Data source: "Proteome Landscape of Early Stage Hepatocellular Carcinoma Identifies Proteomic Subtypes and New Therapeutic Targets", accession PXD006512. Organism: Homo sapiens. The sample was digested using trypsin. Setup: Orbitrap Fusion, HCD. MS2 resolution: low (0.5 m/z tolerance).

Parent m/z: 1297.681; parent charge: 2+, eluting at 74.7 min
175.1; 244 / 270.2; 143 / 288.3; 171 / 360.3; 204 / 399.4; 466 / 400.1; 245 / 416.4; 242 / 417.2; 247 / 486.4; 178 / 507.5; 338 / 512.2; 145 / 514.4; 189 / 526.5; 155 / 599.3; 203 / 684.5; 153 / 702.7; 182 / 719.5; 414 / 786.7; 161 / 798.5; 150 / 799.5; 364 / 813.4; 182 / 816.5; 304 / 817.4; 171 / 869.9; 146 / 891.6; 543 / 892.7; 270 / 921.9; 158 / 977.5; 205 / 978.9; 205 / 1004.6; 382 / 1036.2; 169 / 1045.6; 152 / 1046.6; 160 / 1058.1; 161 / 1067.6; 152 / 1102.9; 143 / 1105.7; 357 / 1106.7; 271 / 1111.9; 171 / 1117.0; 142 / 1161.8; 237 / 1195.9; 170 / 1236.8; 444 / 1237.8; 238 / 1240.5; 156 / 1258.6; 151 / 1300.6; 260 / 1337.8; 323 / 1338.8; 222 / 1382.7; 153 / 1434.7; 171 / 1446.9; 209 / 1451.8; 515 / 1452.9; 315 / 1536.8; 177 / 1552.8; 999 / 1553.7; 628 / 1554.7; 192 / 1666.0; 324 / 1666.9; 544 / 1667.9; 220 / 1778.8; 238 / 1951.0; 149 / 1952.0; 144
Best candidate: SVTELNGDIITNTMTLGDIVFK[+57.0215]R 90%
Elemental formula: C112H188N30O38S; Calculated mass: 2593.3422 Da; Measured neutral mass: 2593.347 Da; Stretches of unproven order: S1-T3, L5-N6, G7-D8, G17-D18, I19-V20
Interpreted peaks:
175.1 y1
270.2 b3-18
288.3 b3
360.3 y2
399.4 b4-18
417.2 b4
507.5 y3
512.2 b5-18
684.5 b7-17
719.5 y5
798.5 b8-18
799.5 b8-17
816.5 b8
817.4 b8 13C
891.6 y7
892.7 y7 13C
1004.6 y8
1105.7 y9
1106.7 y9 13C
1236.8 y10
1237.8 y10 13C
1337.8 y11
1338.8 y11 13C
1434.7 y12-17
1451.8 y12
1452.9 y12 13C
1552.8 y13
1553.7 y13 13C
1666.0 y14
1951.0 y17
1952.0 y17 13C